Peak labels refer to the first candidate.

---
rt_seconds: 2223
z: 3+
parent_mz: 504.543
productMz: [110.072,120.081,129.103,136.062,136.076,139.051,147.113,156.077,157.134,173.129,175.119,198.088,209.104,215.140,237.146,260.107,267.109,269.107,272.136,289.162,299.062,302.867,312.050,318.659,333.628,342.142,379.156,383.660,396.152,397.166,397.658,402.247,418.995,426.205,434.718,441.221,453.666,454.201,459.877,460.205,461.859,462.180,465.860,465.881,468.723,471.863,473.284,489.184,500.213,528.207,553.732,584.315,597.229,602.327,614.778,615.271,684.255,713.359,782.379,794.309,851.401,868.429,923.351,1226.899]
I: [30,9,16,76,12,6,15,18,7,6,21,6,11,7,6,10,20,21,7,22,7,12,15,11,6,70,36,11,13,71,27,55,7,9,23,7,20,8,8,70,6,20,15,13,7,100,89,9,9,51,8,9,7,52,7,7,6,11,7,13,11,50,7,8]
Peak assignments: y1 = 175.12, y2 = 289.16, y3 = 402.25, y4 = 473.28, y4²⁺ = 237.15, y5 = 602.33, b2 = 269.11, b3 = 397.17, b4 = 528.21, y2-NH3 = 272.14, y5-H2O = 584.32, y6-NH3 = 713.36, b3-H2O = 379.16, b5-H2O = 597.23, b6-H3PO4 = 684.26, a4 = 500.21, Imm-H = 110.07
Hits:
1. HMQMSS(ph)QEALNR, tentative
2. HMQMS(ph)SQEALNR, tentative
Protein match: Voltage-dependent R-type calcium channel subunit alpha-1E (CACNA1E, Q15878); Location: 788-799

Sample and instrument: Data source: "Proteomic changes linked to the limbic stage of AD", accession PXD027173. Species: Homo sapiens. Sample details: material: brain tissue, entorhinal cortex; clinical group: Alzheimer's disease (Braak stage III-IV); extract: Fe(III)-IMAC phosphopeptide enrichment. Proteins were proteolysed with trypsin. Fragmentation by HCD; spectra measured on Q Exactive HF.